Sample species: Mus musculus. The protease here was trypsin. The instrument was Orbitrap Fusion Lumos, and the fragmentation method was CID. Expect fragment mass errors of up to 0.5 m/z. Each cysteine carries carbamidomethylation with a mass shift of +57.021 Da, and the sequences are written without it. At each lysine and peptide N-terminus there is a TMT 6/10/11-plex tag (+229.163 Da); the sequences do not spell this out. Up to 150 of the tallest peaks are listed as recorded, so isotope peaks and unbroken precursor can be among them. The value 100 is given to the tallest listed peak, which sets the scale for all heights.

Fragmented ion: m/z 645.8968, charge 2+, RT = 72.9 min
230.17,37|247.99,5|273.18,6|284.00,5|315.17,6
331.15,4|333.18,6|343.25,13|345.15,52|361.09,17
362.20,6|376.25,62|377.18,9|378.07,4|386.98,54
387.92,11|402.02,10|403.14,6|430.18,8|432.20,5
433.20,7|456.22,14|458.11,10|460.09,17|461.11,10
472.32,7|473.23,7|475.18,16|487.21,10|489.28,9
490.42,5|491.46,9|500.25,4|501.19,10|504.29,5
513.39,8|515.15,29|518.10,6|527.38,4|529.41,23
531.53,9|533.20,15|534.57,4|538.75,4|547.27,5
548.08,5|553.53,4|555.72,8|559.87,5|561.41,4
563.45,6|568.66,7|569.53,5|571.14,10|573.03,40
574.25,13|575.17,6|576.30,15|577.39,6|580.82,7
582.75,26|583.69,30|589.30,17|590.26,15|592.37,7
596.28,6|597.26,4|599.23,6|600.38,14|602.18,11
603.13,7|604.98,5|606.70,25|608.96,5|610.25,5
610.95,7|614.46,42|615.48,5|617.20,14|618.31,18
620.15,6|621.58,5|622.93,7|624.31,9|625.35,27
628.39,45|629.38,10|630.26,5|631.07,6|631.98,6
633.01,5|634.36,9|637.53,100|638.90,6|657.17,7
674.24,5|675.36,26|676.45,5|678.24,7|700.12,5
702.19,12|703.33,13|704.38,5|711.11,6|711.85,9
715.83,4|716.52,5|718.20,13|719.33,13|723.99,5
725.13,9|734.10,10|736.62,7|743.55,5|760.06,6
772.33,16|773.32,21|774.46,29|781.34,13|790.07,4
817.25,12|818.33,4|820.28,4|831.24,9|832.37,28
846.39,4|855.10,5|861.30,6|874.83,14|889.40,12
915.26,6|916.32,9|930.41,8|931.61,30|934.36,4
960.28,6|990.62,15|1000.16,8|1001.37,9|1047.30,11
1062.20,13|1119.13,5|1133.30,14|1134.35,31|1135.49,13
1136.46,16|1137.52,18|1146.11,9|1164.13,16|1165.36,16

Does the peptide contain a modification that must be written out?
Nope.

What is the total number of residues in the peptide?
Residues: 7.

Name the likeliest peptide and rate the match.
1. MVLENVK 98%

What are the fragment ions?
376.25: y1 +K, 475.18: y2 +V, 589.30: y3 +N, 718.20: y4 +E, 831.24: y5 +L, 930.41: y6 +V, 361.09: b1 +M, 460.09: b2 +V, 573.03: b3 +L, 702.19: b4 +E, 333.18: a1, 432.20: a2, 362.20: b1 iso1, 377.18: y1 iso1

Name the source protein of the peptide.
Small nuclear ribonucleoprotein Sm D2 (Snrpd2, P62317), residues 65 to 71.